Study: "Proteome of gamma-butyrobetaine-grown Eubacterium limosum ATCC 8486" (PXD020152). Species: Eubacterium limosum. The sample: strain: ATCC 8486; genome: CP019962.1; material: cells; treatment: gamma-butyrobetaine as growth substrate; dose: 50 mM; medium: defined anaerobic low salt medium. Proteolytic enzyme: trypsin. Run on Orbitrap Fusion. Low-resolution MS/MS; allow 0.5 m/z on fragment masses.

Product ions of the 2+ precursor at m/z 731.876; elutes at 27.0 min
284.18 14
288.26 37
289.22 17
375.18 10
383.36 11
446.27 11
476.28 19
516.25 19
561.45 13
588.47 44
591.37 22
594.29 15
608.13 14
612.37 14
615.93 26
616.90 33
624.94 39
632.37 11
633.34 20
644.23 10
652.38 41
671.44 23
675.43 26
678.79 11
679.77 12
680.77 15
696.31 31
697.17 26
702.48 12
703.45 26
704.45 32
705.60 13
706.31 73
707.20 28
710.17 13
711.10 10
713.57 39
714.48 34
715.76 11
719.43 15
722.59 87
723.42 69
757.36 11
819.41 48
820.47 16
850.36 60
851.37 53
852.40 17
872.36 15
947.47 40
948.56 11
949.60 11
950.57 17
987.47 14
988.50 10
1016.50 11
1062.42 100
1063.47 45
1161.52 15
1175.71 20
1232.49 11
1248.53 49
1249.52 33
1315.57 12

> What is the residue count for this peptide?
Length: 13 residues.

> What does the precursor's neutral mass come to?
1461.737 Da, calculated as (m/z − 1.00728) × 2.

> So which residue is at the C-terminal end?
Arginine, R.

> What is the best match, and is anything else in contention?
ITSVDQIDDTSIR
Reliability: high

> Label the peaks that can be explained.
284.18 b3-H2O
288.26 y2
375.18 y3
476.28 y4
516.25 b5
591.37 y5
624.94 y11++
644.23 b6
675.43 y12++
706.31 y6
707.20 y6 iso1
722.59 precursor-H2O++
757.36 b7
819.41 y7
820.47 y7 iso1
872.36 b8
947.47 y8
948.56 y8 iso1
987.47 b9
988.50 b9 iso1
1062.42 y9
1063.47 y9 iso1
1161.52 y10
1248.53 y11
1249.52 y11 iso1